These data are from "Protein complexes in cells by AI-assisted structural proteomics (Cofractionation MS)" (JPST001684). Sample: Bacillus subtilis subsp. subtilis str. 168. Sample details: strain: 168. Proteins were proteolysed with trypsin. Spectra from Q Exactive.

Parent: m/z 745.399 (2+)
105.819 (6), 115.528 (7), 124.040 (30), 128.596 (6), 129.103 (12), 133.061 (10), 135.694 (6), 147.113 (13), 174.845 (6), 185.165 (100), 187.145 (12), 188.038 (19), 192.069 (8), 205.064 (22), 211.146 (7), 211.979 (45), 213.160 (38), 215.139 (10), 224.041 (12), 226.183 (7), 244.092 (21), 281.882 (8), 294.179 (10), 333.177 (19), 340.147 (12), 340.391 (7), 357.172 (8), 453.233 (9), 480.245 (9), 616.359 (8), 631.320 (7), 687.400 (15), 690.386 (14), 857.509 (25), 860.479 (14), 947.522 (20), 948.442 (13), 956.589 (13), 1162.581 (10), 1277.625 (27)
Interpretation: VIDQSSLGPLFDAK - 99%
Elemental formula: C67H108N16O22
Calculated monoisotopic mass: 1488.7824 Da
Share of listed intensity explained: 41%
Protein: Octanoyl-[GcvH]:protein N-octanoyltransferase (lipL, P39648)
Protein positions: 16-29
Residues whose order the peaks leave open: V1-I2, D3-S5, L7-G8, P9-L10, D12-A13
Fragment matches:
105.819 6 unknown
115.528 7 unknown
124.040 30 unknown
128.596 6 unknown
129.103 12 y1-H2O+
133.061 10 unknown
135.694 6 unknown
147.113 13 y1+
174.845 6 unknown
185.165 100 a2+
187.145 12 unknown
188.038 19 unknown
192.069 8 unknown
205.064 22 unknown
211.146 7 unknown
211.979 45 unknown
213.160 38 b2+
215.139 10 unknown
224.041 12 unknown
226.183 7 unknown
244.092 21 unknown
281.882 8 unknown
294.179 10 unknown
333.177 19 y3+
340.147 12 unknown
340.391 7 unknown
357.172 8 unknown
453.233 9 unknown
480.245 9 y4+
616.359 8 unknown
631.320 7 unknown
687.400 15 unknown
690.386 14 y6+
857.509 25 unknown
860.479 14 y8+
947.522 20 y9+
948.442 13 unknown
956.589 13 unknown
1162.581 10 unknown
1277.625 27 y12+